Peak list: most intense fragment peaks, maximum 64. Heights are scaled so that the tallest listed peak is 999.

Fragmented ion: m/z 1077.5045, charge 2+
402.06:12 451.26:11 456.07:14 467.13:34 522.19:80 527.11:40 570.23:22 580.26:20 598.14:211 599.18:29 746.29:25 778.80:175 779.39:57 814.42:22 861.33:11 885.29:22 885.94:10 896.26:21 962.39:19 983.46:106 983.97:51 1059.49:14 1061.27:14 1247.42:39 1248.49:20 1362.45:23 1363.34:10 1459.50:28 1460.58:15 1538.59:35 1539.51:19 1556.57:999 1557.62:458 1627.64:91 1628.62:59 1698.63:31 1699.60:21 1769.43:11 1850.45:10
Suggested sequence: GMPVAAAPPDGEVTDEELAER (0.99)
Intensity explained: 87%
Bond coverage: 11 of 20
Organism: Halobacterium salinarum
Residues the ladder does not order: G1-M2, P3-V4, G11-V13, E16-R21
Fragment assignments: b(5) (456.07) | b(6) (527.11) | a(7) (570.23) | b(7)-18 (580.26) | b(7) (598.14) | y(6) (746.29) | y(14)^2 (778.80) | y(15)^2 (814.42) | y(7) (861.33) | y(17)^2 (885.29) | y(8) (962.39) | y(19)^2 (983.46) | y(11) (1247.42) | y(11) 13C (1248.49) | y(12) (1362.45) | y(12) 13C (1363.34) | y(13) (1459.50) | y(13) 13C (1460.58) | y(14)-18 (1538.59) | y(14) (1556.57) | y(14) 13C (1557.62) | y(15) (1627.64) | y(15) 13C (1628.62) | y(16) (1698.63) | y(16) 13C (1699.60)

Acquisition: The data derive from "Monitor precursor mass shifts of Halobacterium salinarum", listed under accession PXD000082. The study covers Halobacterium salinarum and Homo sapiens. Recorded for this sample: strain: NRC-1; material: gas vesicle-depleted cell lysate; medium: complex Halobacterium medium with trace metals (CM+). Proteins were cut into peptides with trypsin. Fragmentation: CID; instrument: LTQ Orbitrap. Fragments were measured at unit resolution, so match them within 0.5 m/z.